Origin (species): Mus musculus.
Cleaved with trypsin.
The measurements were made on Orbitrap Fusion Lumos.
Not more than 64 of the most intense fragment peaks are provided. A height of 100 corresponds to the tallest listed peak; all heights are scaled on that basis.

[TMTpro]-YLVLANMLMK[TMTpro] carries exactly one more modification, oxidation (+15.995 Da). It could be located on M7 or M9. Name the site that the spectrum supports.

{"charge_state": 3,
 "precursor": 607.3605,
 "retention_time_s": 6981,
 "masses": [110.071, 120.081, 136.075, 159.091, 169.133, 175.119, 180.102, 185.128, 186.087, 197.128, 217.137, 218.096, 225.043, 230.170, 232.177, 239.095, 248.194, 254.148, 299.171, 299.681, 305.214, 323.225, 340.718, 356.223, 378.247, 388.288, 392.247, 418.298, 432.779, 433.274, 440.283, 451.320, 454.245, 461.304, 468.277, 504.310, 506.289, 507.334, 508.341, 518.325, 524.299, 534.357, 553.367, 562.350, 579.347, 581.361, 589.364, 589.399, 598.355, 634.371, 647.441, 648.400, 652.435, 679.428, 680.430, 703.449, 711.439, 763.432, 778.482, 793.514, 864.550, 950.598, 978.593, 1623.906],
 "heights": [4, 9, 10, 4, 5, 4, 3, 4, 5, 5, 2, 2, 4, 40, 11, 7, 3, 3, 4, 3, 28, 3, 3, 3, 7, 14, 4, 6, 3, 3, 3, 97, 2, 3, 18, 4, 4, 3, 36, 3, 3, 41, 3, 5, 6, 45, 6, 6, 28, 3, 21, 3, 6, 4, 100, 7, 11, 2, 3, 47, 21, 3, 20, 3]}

M9 fits y3++ at 356.223, y2+ at 598.355 and y3+ at 711.439; the alternative, M7, fails to. The modification is located at M9, i.e. [TMTpro]-YLVLANMLM[Oxidation]K[TMTpro].

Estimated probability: 0.99
Labelled peaks:
* 136.075 = Y immonium
* 185.128 = int(LA)
* 186.087 = int(AN)
* 299.171 = int(LAN)
* 299.681 = y2++
* 305.214 = tag ion
* 356.223 = y3++
* 440.283 = a1+
* 451.320 = y1+
* 468.277 = b1+
* 534.357 = y2-CH4SO+
* 553.367 = a2+
* 581.361 = b2+
* 598.355 = y2+
* 647.441 = y3-CH4SO+
* 652.435 = a3+
* 680.430 = b3+
* 711.439 = y3+
* 778.482 = y4-CH4SO+
* 793.514 = b4+
* 864.550 = b5+
* 950.598 = a6+
* 978.593 = b6+